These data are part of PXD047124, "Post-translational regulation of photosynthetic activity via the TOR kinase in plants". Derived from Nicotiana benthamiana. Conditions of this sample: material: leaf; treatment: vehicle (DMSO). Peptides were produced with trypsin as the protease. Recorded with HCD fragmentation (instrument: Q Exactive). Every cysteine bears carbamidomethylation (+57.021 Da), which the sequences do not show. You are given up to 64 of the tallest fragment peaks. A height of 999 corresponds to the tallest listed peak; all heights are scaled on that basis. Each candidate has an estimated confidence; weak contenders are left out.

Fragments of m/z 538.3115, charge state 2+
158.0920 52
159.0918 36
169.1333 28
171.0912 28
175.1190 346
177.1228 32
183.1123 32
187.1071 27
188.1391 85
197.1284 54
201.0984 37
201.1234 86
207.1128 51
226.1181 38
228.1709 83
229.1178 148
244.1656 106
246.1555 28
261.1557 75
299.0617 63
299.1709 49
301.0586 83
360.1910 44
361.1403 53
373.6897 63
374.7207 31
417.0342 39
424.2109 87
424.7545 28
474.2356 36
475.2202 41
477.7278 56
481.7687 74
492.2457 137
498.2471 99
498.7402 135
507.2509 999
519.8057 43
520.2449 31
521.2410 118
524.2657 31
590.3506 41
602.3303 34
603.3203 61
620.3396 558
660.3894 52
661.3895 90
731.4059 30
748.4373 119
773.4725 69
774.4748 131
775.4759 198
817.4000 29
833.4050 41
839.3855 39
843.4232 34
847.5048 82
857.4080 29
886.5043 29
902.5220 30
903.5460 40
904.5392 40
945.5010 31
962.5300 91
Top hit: IDVKPVYNK
Est. probability: 99%
Modifications: none; Elemental formula: C50H82N12O14; Monoisotopic mass: 1074.6073 Da; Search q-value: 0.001; Observed mass: 1074.608 Da; Order taken from the database: P5-Y7, N8-K9
Peak assignments:
261.1557  y2
620.3396  y5
748.4373  y6
374.7207  y6 2+
847.5048  y7
962.5300  y8
481.7687  y8 2+
229.1178  b2
731.4059  y6-NH3
945.5010  y8-NH3
201.1234  a2
360.1910  internal-PVY
474.2356  internal-PVYN